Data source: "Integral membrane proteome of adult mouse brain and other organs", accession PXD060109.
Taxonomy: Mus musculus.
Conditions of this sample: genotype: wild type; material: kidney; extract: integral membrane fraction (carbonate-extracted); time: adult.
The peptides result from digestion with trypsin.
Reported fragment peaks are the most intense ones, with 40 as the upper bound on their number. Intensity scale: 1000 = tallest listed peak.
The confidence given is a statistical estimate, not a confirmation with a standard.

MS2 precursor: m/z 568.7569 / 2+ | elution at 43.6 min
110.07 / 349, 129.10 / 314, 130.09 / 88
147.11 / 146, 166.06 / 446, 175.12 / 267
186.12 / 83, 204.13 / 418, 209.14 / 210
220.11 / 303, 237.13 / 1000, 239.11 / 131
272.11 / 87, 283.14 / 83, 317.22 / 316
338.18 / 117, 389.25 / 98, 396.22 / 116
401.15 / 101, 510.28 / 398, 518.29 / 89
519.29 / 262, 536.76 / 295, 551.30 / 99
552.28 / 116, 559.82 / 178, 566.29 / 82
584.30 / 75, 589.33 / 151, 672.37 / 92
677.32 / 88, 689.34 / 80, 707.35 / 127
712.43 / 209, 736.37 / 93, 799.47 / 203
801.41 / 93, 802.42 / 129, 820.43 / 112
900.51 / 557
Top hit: C[+39.9949]KEM[+15.9949]AELTR
Chance of being right: 0.40
Other contenders: something unlisted, probability 0.60
Precursor neutral mass: 1135.499 Da
Marked peaks:
110.07 / 349 ?, 129.10 / 314 ?, 130.09 / 88 ?
147.11 / 146 ?, 166.06 / 446 ?, 175.12 / 267 y1
186.12 / 83 ?, 204.13 / 418 ?, 209.14 / 210 ?
220.11 / 303 ?, 237.13 / 1000 ?, 239.11 / 131 ?
272.11 / 87 b2, 283.14 / 83 ?, 317.22 / 316 ?
338.18 / 117 ?, 389.25 / 98 y3, 396.22 / 116 ?
401.15 / 101 b3, 510.28 / 398 ?, 518.29 / 89 y4
519.29 / 262 ?, 536.76 / 295 precursor-CH4SO++, 551.30 / 99 ?
552.28 / 116 ?, 559.82 / 178 ?, 566.29 / 82 ?
584.30 / 75 ?, 589.33 / 151 y5, 672.37 / 92 y6-CH4SO
677.32 / 88 ?, 689.34 / 80 ?, 707.35 / 127 ?
712.43 / 209 ?, 736.37 / 93 y6, 799.47 / 203 ?
801.41 / 93 y7-CH4SO, 802.42 / 129 ?, 820.43 / 112 ?
900.51 / 557 ?